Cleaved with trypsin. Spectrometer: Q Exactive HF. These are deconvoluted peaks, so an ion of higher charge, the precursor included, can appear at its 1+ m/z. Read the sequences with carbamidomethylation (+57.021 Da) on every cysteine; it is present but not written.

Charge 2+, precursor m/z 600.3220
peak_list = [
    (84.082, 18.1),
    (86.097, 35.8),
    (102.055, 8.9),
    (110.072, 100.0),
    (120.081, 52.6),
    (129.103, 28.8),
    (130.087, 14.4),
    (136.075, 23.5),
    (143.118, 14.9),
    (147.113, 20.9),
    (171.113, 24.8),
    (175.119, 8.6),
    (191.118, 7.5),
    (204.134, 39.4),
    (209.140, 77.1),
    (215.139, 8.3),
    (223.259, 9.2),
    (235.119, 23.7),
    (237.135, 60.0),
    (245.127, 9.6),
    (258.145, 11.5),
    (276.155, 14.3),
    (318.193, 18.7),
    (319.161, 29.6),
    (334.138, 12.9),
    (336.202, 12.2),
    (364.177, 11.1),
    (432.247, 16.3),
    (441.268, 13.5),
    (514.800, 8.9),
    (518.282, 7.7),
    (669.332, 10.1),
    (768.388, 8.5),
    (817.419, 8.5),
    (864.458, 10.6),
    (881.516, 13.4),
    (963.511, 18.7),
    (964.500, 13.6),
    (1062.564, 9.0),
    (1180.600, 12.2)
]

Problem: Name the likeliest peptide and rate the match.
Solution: HVVFGEVLN[Deamidated]GK (prob. 99%)

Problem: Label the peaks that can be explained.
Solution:
m/z 110.072: imm. H
m/z 209.140: a2
m/z 237.135: b2
m/z 120.081: imm. F
m/z 204.134: y2
m/z 86.097: imm. L/I
m/z 319.161: y3
m/z 129.103: y1-18
m/z 147.113: y1
m/z 963.511: y9
m/z 318.193: b3-18
m/z 84.082: imm. K-17
m/z 432.247: y4
m/z 130.087: y1-17
m/z 334.138: int(FGE)
m/z 336.202: b3
m/z 669.332: b6
m/z 102.055: imm. E

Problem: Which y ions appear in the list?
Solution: y1, y2, y3, y4 and y9.

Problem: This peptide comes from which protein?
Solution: peptidylprolyl isomerase (BJF96_g7099, A0AA45AKI7), residues 145 to 155 (shared; other genes: 1).